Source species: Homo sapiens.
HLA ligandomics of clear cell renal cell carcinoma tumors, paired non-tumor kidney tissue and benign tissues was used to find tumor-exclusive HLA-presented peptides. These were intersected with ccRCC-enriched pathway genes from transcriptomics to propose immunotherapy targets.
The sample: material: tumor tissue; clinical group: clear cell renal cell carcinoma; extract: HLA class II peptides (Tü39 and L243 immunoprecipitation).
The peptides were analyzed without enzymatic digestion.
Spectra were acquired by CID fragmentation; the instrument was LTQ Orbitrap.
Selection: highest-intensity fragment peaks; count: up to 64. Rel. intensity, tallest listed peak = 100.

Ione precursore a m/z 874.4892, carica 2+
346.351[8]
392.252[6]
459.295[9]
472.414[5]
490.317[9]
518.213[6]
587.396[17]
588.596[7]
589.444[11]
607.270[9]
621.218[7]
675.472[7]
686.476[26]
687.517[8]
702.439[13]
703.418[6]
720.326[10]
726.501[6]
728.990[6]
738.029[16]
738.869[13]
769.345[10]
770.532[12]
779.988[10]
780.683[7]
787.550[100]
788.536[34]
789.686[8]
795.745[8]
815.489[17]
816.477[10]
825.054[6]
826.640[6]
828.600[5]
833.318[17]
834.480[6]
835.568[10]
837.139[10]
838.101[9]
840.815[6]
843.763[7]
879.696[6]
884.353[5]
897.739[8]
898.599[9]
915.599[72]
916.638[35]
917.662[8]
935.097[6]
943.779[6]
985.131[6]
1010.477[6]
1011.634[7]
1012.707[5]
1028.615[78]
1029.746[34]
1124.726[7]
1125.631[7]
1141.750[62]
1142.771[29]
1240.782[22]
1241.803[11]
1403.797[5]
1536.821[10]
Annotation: b6 (607.27), y12 2+ (702.44), y9-NH3 (1011.63), y9 (1028.62), y10 (1141.75), y10 iso1 (1142.77), y11 (1240.78), y11 iso1 (1241.80), y12 (1403.80)
Best hit: TGDAYVILKTVQLRNG (probable, 90%)
Theoretical neutral mass: 1746.9628 Da; Error: +0.6 ppm; Explained intensity: 25%; Bonds covered: 4 of 15; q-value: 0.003; Observed mass: 1746.964 Da; Residues whose order the peaks leave open: T1-A4, L8-G16